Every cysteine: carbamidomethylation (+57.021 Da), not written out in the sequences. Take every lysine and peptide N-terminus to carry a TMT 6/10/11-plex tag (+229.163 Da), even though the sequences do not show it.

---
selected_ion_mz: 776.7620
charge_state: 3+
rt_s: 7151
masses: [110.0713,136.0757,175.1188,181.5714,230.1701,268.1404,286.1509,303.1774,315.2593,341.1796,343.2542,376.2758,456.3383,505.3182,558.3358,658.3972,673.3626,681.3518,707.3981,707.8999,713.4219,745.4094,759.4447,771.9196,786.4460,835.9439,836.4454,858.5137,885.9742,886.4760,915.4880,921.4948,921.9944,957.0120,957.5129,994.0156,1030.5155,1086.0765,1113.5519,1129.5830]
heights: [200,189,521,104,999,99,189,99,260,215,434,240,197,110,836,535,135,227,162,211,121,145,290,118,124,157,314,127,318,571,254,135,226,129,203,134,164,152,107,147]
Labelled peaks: {"175.12": "y1 +R", "303.18": "y2 +Q", "558.34": "y5 +AAI", "673.36": "y6 +D", "786.45": "y7 +I", "915.49": "y8 +E", "1030.52": "y9 +D", "1129.58": "y10 +V", "835.94": "y15(2+)", "343.25": "b1 +L", "456.34": "b2 +I", "658.40": "b4 +SD", "759.44": "b5 +T", "858.51": "b6 +V", "707.40": "b11(2+)", "771.92": "b12(2+) +E", "885.97": "b14(2+) +ID", "921.49": "b15(2+) +A", "957.01": "b16(2+) +A", "286.15": "y2-NH3", "315.26": "a1", "230.17": "cleaved tag", "707.90": "b11(2+)+i", "836.45": "y15(2+)+i", "886.48": "b14(2+)+i", "921.99": "b15(2+)+i", "957.51": "b16(2+)+i"}
Putative IDs:
- LISDTVGQRVDEIDAAIQR, probability 0.99
Modified residues: only the fixed ones; Formula: C96[13C]4H171N28[15N]O34; Calculated mass: 2327.2648 Da; Explained intensity: 79%; Bonds covered: 15 of 18; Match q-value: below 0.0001; Source protein: Microtubule-actin cross-linking factor 1, isoforms 6/7 (Macf1, Q69ZZ9); Species: Mus musculus; Precursor neutral mass: 2327.264 Da; Order taken from the database: S3-D4, G7-R9

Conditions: The sample originates from Mus musculus. Sample details: strain: C57BL/6J background; material: hippocampus; time: postnatal day 20; extract: total proteome (phospho-enrichment flow-through), high-pH reversed-phase fraction; tmt mix: 5 control and 5 Ndr1/2 double knockout hippocampi; fraction: high-pH fraction 4. The digesting enzyme was trypsin. Spectra were acquired by HCD fragmentation; the instrument was Orbitrap Eclipse.